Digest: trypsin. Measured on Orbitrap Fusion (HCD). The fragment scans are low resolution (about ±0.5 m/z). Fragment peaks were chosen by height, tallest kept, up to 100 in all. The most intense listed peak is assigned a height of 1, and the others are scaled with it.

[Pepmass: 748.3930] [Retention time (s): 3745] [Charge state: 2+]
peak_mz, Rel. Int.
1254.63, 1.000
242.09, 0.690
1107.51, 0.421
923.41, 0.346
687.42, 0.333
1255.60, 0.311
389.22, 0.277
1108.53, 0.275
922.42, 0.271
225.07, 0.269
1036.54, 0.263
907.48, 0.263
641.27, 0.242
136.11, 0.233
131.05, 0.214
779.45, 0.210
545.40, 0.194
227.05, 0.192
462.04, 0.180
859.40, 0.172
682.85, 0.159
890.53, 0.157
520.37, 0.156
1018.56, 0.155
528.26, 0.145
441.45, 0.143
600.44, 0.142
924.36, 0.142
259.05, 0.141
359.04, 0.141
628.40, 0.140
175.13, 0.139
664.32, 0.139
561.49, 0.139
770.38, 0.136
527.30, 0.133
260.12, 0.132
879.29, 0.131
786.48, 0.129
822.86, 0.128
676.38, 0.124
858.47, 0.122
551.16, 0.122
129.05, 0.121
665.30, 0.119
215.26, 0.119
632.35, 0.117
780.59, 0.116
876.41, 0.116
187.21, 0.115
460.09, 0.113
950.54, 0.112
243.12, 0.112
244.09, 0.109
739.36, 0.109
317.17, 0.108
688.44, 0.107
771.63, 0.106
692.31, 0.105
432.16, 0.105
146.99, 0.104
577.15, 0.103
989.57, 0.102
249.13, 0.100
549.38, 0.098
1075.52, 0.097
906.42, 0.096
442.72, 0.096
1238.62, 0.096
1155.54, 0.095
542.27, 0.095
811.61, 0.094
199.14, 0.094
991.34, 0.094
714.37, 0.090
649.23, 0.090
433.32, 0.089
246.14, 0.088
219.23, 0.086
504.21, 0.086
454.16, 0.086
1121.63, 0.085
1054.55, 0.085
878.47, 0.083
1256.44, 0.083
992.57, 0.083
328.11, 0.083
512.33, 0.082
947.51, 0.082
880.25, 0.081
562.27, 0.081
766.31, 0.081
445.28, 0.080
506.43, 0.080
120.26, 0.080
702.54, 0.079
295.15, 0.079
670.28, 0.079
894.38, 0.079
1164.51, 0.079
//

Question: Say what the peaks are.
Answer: 120.26 (imm. F) | 129.05 (y1-H2O) | 146.99 (y1) | 225.07 (b2-NH3) | 242.09 (b2) | 389.22 (b3) | 506.43 (y4) | 664.32 (y6) | 739.36 (parent-H2O 2+) | 779.45 (y7) | 780.59 (y7 13C) | 907.48 (y8) | 1018.56 (y9-H2O) | 1036.54 (y9) | 1107.51 (y10) | 1108.53 (y10 13C) | 1254.63 (y11) | 1255.60 (y11 13C)

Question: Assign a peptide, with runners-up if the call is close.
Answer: IQFAEQDGTFVLK
Posterior probability: 0.99

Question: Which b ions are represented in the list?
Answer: b2 and b3.

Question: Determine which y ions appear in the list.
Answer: y1, y4, y6, y7, y8, y9, y10 and y11.

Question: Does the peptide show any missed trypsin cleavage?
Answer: There are none.

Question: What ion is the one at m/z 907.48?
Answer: Peak at m/z 907.48, assigned y8: the last 8 residues (QDGTFVLK), charge 1+.